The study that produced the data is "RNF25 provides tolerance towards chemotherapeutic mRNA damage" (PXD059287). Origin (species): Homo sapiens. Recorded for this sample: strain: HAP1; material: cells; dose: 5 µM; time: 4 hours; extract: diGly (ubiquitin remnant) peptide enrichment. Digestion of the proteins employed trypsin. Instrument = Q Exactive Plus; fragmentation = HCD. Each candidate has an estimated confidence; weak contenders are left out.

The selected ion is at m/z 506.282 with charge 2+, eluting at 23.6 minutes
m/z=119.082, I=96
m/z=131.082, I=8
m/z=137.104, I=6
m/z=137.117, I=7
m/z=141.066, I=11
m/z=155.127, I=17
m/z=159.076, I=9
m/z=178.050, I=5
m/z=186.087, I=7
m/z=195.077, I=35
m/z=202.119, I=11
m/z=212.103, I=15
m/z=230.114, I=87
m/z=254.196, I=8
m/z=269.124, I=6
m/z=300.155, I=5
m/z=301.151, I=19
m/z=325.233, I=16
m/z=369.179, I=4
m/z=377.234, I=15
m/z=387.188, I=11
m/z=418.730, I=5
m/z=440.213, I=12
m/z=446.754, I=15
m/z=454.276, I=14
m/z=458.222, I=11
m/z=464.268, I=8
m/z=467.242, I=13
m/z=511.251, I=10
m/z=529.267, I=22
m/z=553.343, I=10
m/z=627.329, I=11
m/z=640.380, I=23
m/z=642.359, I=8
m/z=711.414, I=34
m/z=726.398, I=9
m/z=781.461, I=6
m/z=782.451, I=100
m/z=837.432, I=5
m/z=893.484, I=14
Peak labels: y1+ +K[Label:13C(6)15N(2)] (155.127); y2+ +V (254.196); y3+ +A (325.233); y4+ +E (454.276); y5+ +V (553.343); y6+ +S (640.380); y7+ +A (711.414); y8+ +A (782.451); b2+ +TQ (230.114); b3+ +A (301.151); y1-H2O+ (137.117); y9-NH3+ (893.484); y9-H2O++ (446.754); b2-H2O+ (212.103); a2+ (202.119); AS-CO internal (131.082); AS-H2O internal (141.066); AS internal (159.076); VEA internal (300.155); ASVE internal (387.188)
Likeliest peptide: TQAASVEAVK[Label:13C(6)15N(2)] (high)
PTMs: a heavy SILAC label on K10
Chemical formula: C36[13C]6H74N10[15N]2O16
Bond coverage: 8 of 9
From protein: DNA polymerase delta subunit 2 (POLD2, P49005)
Observed mass: 1010.549 Da
Stretches of unproven order: T1-Q2